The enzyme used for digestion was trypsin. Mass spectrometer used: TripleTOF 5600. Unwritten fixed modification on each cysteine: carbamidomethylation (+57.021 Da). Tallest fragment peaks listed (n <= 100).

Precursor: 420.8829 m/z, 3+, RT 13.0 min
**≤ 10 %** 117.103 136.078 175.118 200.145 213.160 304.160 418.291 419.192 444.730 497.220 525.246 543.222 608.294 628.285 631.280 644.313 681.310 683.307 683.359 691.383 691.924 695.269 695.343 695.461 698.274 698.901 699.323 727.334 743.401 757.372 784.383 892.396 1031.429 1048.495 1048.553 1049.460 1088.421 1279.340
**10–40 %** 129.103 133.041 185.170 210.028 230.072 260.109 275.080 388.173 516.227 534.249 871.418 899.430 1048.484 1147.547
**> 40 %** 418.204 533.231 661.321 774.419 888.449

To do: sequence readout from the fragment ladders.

From precursor m/z 420.8829 and charge 3+, the neutral mass comes to 1259.627 Da.

y ladder as read from the C-terminus, with water plus a proton (19.018) as the base:
y1 175.118: +156.100 = R
y2 304.160: +129.042 = E
y3 418.204: +114.044 = N
y4 533.231: +115.027 = D
y5 661.321: +128.090 = K
y6 774.419: +113.098 = L/I
y7 888.449: +114.030 = N
y8 1048.484: +160.035 = C(+57.02)
y9 1147.547: +99.063 = V
From the last y ion to the intact peptide (MH+): 113.09 = L/I

The peptide in the match is IVCNLKDNER, at 1259.629 Da by calculation. Caveat: nothing in these steps tells L from I.

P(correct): 99%
Peak identities: 661.32 y5 | 533.23 y4 | 888.45 y7 | 418.20 y3 | 774.42 y6 | 275.08 internal CN | 1048.48 y8 | 516.23 y8-NH3²⁺ | 1147.55 y9 | 871.42 y7-NH3 | 175.12 y1 | 213.16 b2 | 304.16 y2 | 444.73 y7²⁺ | 757.37 y6-NH3